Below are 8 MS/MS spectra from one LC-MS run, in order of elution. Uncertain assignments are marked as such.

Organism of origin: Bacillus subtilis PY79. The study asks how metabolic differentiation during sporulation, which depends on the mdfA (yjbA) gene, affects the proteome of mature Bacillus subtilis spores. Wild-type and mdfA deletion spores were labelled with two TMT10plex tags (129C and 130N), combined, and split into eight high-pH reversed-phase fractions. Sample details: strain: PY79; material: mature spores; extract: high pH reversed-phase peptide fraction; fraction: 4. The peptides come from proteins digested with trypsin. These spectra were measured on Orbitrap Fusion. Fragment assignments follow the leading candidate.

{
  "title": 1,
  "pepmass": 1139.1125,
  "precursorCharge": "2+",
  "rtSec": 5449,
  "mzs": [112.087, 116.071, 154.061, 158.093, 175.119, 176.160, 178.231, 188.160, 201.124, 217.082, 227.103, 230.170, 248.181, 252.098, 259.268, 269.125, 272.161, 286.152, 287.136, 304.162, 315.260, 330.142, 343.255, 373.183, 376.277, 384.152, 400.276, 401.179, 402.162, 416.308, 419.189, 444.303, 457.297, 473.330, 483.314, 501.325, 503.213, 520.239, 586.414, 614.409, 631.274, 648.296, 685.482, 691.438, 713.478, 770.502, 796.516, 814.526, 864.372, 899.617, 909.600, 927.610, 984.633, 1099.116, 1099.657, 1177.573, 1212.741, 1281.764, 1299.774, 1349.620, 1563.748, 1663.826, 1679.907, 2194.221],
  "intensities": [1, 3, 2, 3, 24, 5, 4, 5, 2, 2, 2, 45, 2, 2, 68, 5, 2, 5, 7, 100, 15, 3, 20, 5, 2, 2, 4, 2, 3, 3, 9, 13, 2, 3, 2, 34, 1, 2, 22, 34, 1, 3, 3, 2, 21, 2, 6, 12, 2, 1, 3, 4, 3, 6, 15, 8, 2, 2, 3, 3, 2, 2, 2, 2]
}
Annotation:
imm(R-NH3): 112.087
y1-NH3: 158.093
y1: 175.119
internal VT: 201.124
internal SE: 217.082
whole tag: 230.170
internal TGI: 272.161
y2-H2O: 286.152
y2-NH3: 287.136
y2: 304.162
a1: 315.260
b1: 343.255
y3-H2O: 401.179
y3-NH3: 402.162
a2: 416.308
y3: 419.189
b2: 444.303
a3: 473.330
b3-H2O: 483.314
b3: 501.325
y4-NH3: 503.213
y4: 520.239
a4: 586.414
b4: 614.409
y5-NH3: 631.274
y5: 648.296
a5: 685.482
b5: 713.478
b6-H2O: 796.516
b6: 814.526
y7: 864.372
a7: 899.617
b7-H2O: 909.600
b7: 927.610
b8: 984.633
b9: 1099.657
y10: 1177.573
b10: 1212.741
b11-H2O: 1281.764
b11: 1299.774
y12: 1349.620
y14: 1563.748
Best hit: (+229.16)-LTGIVTLGDLSLSEQTN(+0.98)ER as its M+1 isotope
Reliability: 90%
Taxon: Bacillus subtilis; Residues the ladder does not order: S13-E14

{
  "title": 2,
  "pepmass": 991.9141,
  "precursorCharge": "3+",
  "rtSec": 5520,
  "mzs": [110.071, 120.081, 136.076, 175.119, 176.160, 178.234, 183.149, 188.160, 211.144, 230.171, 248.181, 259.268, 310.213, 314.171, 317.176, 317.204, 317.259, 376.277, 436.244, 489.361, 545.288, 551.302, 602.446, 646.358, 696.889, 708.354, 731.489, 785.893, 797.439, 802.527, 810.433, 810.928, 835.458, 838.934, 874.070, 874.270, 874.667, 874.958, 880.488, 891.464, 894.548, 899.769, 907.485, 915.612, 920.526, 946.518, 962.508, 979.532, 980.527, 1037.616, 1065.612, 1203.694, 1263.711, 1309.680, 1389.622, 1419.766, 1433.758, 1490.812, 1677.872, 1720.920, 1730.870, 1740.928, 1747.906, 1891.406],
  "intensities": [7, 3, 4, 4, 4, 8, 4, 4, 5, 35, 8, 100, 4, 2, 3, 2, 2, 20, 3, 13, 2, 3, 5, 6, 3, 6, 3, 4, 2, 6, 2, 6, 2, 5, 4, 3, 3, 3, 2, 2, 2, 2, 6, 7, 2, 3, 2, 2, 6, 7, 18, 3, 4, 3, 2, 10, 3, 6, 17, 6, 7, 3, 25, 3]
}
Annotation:
imm(Y): 136.076
whole tag: 230.171
internal PLV: 310.213
internal IAE: 314.171
b1: 317.204
y1: 376.277
y2: 489.361
b3: 545.288
y3: 602.446
b7²⁺: 646.358
b4: 708.354
y4: 731.489
y5: 802.527
b10²⁺: 810.433
b10²⁺ iso1: 810.928
b11²⁺: 838.934
y6: 915.612
b14²⁺: 979.532
a5: 1037.616
b5: 1065.612
b8: 1419.766
b9: 1490.812
b12-NH3: 1730.870
b12: 1747.906
Best hit: (+229.16)-SNNYK(+229.16)PEQAEGAPLVIAEILK(+229.16) as its M+2 isotope
Reliability: 99%
Taxon: Bacillus subtilis; Residues the ladder does not order: P6-E7, P13-L14

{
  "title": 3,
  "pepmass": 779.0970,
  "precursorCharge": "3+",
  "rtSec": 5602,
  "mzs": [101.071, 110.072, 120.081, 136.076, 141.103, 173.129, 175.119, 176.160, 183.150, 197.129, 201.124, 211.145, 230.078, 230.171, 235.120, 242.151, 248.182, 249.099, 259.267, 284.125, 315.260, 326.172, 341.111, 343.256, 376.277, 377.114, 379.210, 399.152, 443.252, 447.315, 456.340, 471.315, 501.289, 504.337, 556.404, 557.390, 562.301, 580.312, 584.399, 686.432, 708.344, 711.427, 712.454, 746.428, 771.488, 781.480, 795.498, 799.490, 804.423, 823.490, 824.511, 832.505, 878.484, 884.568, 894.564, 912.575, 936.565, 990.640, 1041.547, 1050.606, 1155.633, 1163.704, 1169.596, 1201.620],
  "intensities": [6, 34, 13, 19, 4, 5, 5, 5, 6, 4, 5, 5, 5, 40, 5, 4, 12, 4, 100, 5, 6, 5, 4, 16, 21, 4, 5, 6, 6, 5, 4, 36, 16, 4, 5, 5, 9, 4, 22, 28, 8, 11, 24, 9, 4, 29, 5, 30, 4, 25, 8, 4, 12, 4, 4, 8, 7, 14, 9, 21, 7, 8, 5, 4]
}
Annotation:
imm(Q): 101.071
imm(H): 110.072
whole tag: 230.171
a1: 315.260
internal PLD: 326.172
b1: 343.256
internal LQH: 379.210
y4: 443.252
b2: 471.315
a3: 556.404
y5-H2O: 562.301
y5: 580.312
b3: 584.399
b4: 712.454
b5-H2O: 781.480
b5: 799.490
y7-NH3: 804.423
b6-H2O: 894.564
b6: 912.575
Best hit: (+229.16)-LQLQSLQN(+0.98)NMILQHPLDV as its M+1 isotope
Reliability: 35%
Alternative assignments: (+229.16)-LQLQSLQNN(+0.98)MILQHPLDV as its M+1 isotope, probability 30%; (+229.16)-LQLQSLQNNMILQHPLDV as its M+2 isotope, probability 5%; (+229.16)-LQLQSLQNNMILQ(+0.98)HPLDV as its M+1 isotope, probability 5%
The extra dalton could be deamidation or an isotope peak.
Taxon: Bacillus subtilis

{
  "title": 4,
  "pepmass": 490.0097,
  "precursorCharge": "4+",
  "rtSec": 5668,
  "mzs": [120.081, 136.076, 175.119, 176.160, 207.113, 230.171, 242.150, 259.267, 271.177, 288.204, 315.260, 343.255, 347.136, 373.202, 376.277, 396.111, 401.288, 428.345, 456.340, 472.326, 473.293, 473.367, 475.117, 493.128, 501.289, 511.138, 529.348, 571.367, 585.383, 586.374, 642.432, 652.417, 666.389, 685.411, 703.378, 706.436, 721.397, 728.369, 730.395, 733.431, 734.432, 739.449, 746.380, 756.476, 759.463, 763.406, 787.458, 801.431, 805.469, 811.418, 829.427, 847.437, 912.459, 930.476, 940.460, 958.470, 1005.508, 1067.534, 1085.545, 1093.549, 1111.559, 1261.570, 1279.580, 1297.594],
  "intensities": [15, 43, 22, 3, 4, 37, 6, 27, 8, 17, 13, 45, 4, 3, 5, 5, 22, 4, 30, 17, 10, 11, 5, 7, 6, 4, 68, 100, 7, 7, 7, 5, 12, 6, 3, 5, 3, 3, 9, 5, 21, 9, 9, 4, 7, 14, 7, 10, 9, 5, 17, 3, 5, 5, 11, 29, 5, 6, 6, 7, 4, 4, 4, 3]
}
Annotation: no ion series assigned
Best hit: no reliable match

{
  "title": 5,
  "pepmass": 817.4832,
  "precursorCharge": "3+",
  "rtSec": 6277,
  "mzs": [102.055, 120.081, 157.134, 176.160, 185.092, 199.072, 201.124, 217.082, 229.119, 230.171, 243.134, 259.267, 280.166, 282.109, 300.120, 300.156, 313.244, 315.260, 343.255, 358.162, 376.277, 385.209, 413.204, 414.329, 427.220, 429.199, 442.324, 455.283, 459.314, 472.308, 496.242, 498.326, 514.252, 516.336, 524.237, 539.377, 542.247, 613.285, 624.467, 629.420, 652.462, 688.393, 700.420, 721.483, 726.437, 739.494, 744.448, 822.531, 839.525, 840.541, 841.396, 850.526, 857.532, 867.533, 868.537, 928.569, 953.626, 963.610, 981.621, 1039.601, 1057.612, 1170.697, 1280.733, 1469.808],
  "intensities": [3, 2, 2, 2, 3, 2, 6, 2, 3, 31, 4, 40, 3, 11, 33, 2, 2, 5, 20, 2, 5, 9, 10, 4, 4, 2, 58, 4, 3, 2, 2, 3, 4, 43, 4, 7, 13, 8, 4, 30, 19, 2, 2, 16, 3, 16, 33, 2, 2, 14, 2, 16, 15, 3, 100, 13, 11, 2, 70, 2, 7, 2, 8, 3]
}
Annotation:
imm(E): 102.055
internal PS: 185.092
internal SE-H2O: 199.072
internal IS: 201.124
internal SE: 217.082
internal DL: 229.119
whole tag: 230.171
internal EI: 243.134
internal PSD-H2O: 282.109
internal PSD: 300.120
internal AID: 300.156
a1: 315.260
b1: 343.255
internal DLE: 358.162
y1: 376.277
internal IPSD: 413.204
a2: 414.329
internal PISE: 427.220
internal DLEA: 429.199
b2: 442.324
y2: 459.314
y3-H2O: 498.326
y3: 516.336
b3: 539.377
internal PSDLE: 542.247
internal PSDLEA: 613.285
a4: 624.467
y4: 629.420
b4: 652.462
b5-H2O: 721.483
y5-H2O: 726.437
b5: 739.494
y5: 744.448
y6-H2O: 839.525
a6: 840.541
b6-H2O: 850.526
y6: 857.532
b6: 868.537
y7: 928.569
a7: 953.626
b7-H2O: 963.610
b7: 981.621
y8-H2O: 1039.601
y8: 1057.612
y9: 1170.697
b10: 1280.733
y12: 1469.808
Best hit: (+229.16)-IVPISEIPSDLEAIDIGT(-18.01)K(+229.16)
Reliability: 90%
Mass error: +7.8 ppm; Taxon: Bacillus subtilis; Residues the ladder does not order: P8-D10

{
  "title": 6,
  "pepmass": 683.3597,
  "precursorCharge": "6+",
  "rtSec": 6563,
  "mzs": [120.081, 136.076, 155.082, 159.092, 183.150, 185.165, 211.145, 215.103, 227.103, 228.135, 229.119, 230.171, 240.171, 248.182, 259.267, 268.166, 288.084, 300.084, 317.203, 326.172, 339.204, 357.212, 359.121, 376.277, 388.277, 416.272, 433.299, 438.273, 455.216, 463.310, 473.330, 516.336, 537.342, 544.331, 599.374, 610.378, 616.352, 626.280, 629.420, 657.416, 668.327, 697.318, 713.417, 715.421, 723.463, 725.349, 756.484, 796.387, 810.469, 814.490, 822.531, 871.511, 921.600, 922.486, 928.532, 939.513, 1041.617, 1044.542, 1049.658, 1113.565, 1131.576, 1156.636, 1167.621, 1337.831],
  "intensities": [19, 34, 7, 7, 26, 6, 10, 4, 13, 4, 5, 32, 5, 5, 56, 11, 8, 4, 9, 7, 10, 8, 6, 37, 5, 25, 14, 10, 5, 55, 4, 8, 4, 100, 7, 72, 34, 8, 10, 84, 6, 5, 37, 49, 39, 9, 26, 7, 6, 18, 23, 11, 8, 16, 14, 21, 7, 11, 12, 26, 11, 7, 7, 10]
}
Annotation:
imm(F): 120.081
imm(Y): 136.076
internal GP: 155.082
internal PI-CO: 183.150
internal PI: 211.145
internal VN(+0.98): 215.103
internal VQ: 228.135
internal ID: 229.119
whole tag: 230.171
internal GPI: 268.166
internal N(+0.98)GD: 288.084
b1: 317.203
internal DPI: 326.172
internal PIGA: 339.204
internal AN(+0.98)GD: 359.121
y1: 376.277
a2: 388.277
b2: 416.272
internal PIGAV: 438.273
y2: 463.310
a3: 516.336
internal PIGAVV: 537.342
b3: 544.331
y3: 610.378
a4: 629.420
b4: 657.416
y4: 723.463
b5: 756.484
y5: 822.531
b6: 871.511
y6: 921.600
b7: 928.532
b8: 1041.617
y8: 1049.658
b9: 1156.636
Best hit: (+229.16)-SVQLVN(+0.98)GIDEDM(+15.99)NSYTVGPIVAN(+0.98)GDPIGAVVIFSK(+229.16)
Reliability: 70%
Alternative assignments: (+229.16)-SVQLVN(+0.98)GIDEDM(+15.99)N(+0.98)SYTVGPIVANGDPIGAVVIFSK(+229.16), probability 15%
Same sequence; the site is what is uncertain.
Taxon: Bacillus subtilis

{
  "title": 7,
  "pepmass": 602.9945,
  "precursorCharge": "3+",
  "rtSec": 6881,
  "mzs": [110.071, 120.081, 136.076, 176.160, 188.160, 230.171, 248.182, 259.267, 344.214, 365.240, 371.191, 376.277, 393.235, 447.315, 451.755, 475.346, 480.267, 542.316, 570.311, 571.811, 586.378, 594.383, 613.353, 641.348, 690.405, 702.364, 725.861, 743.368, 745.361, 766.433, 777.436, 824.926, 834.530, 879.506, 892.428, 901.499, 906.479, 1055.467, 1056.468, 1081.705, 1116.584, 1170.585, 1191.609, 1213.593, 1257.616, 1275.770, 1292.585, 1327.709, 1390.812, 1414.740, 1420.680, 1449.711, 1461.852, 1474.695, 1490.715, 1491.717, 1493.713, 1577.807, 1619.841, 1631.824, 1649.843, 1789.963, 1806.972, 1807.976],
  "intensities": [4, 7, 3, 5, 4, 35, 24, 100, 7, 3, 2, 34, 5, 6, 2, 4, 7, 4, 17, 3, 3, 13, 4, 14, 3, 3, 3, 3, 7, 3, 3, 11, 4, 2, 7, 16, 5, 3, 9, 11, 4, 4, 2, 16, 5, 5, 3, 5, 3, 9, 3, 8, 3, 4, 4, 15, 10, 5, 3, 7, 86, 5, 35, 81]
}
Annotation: no ion series assigned
Best hit: no confident match

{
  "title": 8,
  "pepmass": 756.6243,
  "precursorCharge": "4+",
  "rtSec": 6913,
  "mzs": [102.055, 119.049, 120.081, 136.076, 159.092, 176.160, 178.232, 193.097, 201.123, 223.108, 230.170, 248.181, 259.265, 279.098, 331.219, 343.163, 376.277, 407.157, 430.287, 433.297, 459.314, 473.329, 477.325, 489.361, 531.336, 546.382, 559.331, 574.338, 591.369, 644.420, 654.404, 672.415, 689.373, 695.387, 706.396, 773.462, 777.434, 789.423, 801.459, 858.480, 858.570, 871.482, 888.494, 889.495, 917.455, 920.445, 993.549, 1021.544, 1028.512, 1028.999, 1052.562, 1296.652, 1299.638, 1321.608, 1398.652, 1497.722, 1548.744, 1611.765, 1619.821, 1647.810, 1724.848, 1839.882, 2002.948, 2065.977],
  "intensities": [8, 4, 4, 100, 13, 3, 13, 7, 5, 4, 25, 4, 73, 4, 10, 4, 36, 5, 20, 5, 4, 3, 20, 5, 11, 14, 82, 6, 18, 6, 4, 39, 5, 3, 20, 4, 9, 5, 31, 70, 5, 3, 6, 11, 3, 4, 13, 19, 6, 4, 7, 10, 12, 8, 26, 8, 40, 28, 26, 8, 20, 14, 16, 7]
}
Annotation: no ion series assigned
Best hit: unassigned